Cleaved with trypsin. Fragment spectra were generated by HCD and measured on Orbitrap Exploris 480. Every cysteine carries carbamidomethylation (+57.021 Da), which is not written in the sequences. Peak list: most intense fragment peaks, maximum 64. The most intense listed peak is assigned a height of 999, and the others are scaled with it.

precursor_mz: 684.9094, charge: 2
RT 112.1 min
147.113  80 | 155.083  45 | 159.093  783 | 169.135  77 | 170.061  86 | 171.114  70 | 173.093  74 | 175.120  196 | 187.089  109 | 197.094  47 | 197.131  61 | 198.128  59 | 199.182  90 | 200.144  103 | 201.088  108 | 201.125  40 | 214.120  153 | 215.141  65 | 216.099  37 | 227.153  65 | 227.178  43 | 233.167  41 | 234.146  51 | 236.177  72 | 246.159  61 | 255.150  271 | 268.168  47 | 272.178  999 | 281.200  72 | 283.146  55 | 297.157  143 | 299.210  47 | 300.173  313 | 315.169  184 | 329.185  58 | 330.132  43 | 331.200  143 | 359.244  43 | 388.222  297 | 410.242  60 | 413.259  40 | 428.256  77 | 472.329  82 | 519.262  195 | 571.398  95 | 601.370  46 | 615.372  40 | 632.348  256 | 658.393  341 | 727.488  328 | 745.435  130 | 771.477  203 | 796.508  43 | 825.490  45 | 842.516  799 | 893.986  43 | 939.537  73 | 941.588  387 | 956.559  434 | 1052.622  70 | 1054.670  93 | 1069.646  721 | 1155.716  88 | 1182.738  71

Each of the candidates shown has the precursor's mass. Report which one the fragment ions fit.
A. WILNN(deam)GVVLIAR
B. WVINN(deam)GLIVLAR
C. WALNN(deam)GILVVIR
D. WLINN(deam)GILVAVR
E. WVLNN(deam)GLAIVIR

WILNN(deam)GVVLIAR, candidate A. Matching b and y ions: 12 for A, 5 for B, 2 for C, 8 for D and 3 for E.

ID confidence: high
Matched peaks: 159.093: immonium W, 175.120: y1+, 199.182: IL-CO internal, 227.178: IL internal, 246.159: y2+, 272.178: a2+, 300.173: b2+, 359.244: y3+, 413.259: b3+, 472.329: y4+, 571.398: y5+, 727.488: y7+, 825.490: y8-NH3+, 842.516: y8+, 939.537: y9-NH3+, 956.559: y9+, 1052.622: y10-NH3+, 1069.646: y10+, 1182.738: y11+